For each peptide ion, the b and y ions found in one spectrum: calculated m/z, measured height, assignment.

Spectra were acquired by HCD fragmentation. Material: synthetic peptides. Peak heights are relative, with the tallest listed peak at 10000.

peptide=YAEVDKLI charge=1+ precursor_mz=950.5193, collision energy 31
m/z 235.108 I 4900 b2
m/z 364.150 I 10000 b3
m/z 373.281 I 2400 y3
m/z 463.219 I 1899 b4
m/z 488.308 I 1801 y4
m/z 578.246 I 2900 b5
m/z 587.376 I 1000 y5
m/z 706.341 I 2000 b6
m/z 819.425 I 7300 b7

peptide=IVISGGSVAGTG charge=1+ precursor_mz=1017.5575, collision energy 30
m/z 213.160 I 10000 b2
m/z 305.146 I 1136 y4
m/z 326.244 I 2727 b3
m/z 413.276 I 2500 b4
m/z 527.319 I 1364 b6
m/z 605.289 I 1704 y8
m/z 614.351 I 6704 b7
m/z 692.321 I 1818 y9
m/z 713.419 I 3750 b8
m/z 784.456 I 2046 b9
m/z 805.405 I 1591 y10

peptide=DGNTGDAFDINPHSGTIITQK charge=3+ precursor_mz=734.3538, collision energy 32
m/z 147.113 I 3000 y1
m/z 173.056 I 3601 b2
m/z 275.171 I 1400 y2
m/z 287.099 I 4399 b3
m/z 376.219 I 5098 y3
m/z 388.146 I 3301 b4
m/z 489.303 I 2000 y4
m/z 492.777 I 2800 y9 2+
m/z 541.304 I 6299 y10 2+
m/z 598.325 I 1600 y11 2+
m/z 602.387 I 500 y5
m/z 654.867 I 2100 y12 2+
m/z 712.381 I 3401 y13 2+
m/z 760.456 I 2300 y7
m/z 785.915 I 3701 y14 2+
m/z 821.433 I 3701 y15 2+
m/z 847.488 I 5200 y8
m/z 878.947 I 1500 y16 2+
m/z 907.458 I 3401 y17 2+
m/z 957.981 I 1100 y18 2+
m/z 984.547 I 2700 y9
m/z 1081.600 I 10000 y10
m/z 1195.643 I 3101 y11